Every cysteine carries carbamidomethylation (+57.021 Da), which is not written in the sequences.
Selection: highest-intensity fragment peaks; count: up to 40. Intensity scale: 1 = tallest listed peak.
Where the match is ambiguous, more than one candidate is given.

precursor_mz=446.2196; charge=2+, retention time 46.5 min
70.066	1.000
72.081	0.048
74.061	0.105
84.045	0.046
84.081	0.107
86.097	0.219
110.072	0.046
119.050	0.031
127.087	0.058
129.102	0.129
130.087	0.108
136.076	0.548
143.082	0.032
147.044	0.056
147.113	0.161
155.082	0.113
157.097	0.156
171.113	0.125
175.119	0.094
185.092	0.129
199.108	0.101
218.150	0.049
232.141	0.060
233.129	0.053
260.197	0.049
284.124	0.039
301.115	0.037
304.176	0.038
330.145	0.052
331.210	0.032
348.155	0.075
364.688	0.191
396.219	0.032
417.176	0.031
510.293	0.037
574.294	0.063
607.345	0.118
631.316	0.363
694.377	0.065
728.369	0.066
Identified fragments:
* 175.119 = y(1)
* 232.141 = y(2)
* 331.210 = y(3)
* 574.294 = y(5)
* 631.316 = y(6)
* 728.369 = y(7)
* 364.688 = y(7) 2+
* 233.129 = a(2)
* 127.087 = int. PG-CO
* 129.102 = int. VG-CO
* 155.082 = int. PG
* 157.097 = int. VG
* 284.124 = int. PGE
* 301.115 = int. GEN
* 70.066 = P immonium
* 72.081 = V immonium
* 84.045 = E-H2O immonium
* 136.076 = Y immonium
Candidate sequences:
  YPGENVGR (99%)
Elemental formula: C38H58N12O13
Matched intensity: 64%
Cleavages seen: 6 of 7
Protein: Large ribosomal subunit protein bL27 (rpmA, Q931Q3)
Protein's organism: Staphylococcus aureus
Stretches of unproven order: E4-N5

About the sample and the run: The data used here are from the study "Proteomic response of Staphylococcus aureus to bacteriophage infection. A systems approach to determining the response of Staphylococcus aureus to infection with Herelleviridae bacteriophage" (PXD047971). Sample from Staphylococcus aureus. Proteolysis: trypsin. Spectra from Q Exactive HF.